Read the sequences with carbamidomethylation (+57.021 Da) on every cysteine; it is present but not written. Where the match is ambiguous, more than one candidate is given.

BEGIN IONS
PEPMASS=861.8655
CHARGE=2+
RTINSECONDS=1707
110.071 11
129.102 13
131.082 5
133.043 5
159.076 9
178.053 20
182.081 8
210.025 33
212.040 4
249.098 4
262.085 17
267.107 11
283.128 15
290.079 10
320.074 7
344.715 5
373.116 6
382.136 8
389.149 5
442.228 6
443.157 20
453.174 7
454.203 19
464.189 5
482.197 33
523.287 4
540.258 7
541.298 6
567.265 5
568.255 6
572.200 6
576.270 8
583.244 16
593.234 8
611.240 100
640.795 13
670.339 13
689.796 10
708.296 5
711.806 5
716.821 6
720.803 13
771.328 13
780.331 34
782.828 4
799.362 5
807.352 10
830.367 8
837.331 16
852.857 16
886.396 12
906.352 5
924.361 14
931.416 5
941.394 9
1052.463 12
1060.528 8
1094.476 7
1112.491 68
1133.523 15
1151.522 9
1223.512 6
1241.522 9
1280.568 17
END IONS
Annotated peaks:
- y1, 182.081
- y2, 283.128
- y3, 443.157
- y4, 572.200
- y6, 799.362
- y7, 886.396
- y9, 1112.491
- y10, 1241.522
- y11++, 689.796
- y13++, 782.828
- b2, 159.076
- b5, 482.197
- b6, 611.240
- b7, 708.296
- b8, 837.331
- b9, 924.361
- b10, 1052.463
- b11, 1151.522
- b11++, 576.270
- b12, 1280.568
- b12++, 640.795
- b13++, 720.803
- b14++, 771.328
- y9-H2O, 1094.476
- y10-H2O, 1223.512
- b5-H2O, 464.189
- b6-H2O, 593.234
- b9-H2O, 906.352
- b11-H2O, 1133.523
- b11-H2O++, 567.265
- b13-H2O++, 711.806
- a2, 131.082
- a5, 454.203
- a6, 583.244
- precursor-H2O++, 852.857
- internal-HE-H2O, 249.098
- internal-CT, 262.085
- internal-HE, 267.107
- internal-EC, 290.079
- internal-DHE, 382.136
- internal-VEC, 389.149
- internal-PESK, 442.228
- internal-ADHE, 453.174
- internal-PESKV, 541.298
- internal-PESKVE, 670.339
- imm H, 110.071
- imm C(cam), 133.043
Best hit: SAADHEPESKVECTY (very strong, 99%)
Modified residues: only the fixed ones
Chemical formula: C71H107N19O29S
Precursor error: -2.2 ppm
Share of listed intensity explained: 77%
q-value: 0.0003
Protein's organism: Homo sapiens
Order not fixed by the main ion series: S1-A2, A3-D4

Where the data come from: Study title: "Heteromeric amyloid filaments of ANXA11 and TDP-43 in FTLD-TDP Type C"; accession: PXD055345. The biological material was derived from Homo sapiens. Conditions of this sample: material: prefrontal cortex, sarkosyl-insoluble filament extract; clinical group: FTLD-TDP type C; extract: sarkosyl-insoluble, chymotrypsin digest; fraction: 1. Protein cleavage by chymotrypsin. Instrument: Q Exactive Plus; fragmentation: HCD.